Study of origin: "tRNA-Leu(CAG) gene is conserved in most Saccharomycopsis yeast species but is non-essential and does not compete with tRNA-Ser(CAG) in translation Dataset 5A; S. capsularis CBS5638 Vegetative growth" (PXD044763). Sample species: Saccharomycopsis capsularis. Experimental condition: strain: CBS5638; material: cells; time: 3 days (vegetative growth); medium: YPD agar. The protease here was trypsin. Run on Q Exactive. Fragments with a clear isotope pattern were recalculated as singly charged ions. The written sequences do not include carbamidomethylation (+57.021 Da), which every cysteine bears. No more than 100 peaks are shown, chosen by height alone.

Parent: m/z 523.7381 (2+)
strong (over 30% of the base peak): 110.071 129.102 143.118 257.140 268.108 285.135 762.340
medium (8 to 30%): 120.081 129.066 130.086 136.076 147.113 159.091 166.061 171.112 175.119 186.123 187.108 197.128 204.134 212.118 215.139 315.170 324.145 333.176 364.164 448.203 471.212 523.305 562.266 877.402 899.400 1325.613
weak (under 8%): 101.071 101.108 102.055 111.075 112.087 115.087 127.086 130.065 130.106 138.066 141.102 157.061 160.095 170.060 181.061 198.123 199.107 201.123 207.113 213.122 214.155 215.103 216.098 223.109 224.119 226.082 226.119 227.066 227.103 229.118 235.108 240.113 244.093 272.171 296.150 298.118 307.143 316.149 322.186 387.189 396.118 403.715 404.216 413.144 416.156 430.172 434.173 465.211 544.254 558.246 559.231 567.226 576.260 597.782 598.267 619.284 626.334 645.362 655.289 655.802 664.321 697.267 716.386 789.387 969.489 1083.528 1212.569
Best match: FHWQDEGK - firm, 99%
Elemental formula: C48H63N13O14; Precursor error: -0.1 ppm; Source protein: Eukaryotic translation initiation factor 3 subunit B (PRT1, A0AAV5QE10); Position in protein: 411-418; Residues whose order the peaks leave open: none
Marked peaks:
Q immonium 101.071
K immonium 101.108
E immonium 102.055
H immonium 110.071
H immonium isotope 111.075
F immonium 120.081
y1-H2O 129.102
y1-NH3 130.086
y1-H2O isotope 130.106
y1 147.113
W immonium 159.091
W immonium isotope 160.095
y2-H2O 186.123
y2-NH3 187.108
y2 204.134
int(QD-CO) 216.098
int(QD) 244.093
a2 257.140
b2 285.135
int(HW-CO) 296.150
y3-NH3 316.149
int(HW) 324.145
y3 333.176
int(WQD) 430.172
y4 448.203
b3 471.212
y5-H2O 558.246
y5-NH3 559.231
int(HWQD) 567.226
y5 576.260
b5-NH3 697.267
y6 762.340
y7 899.400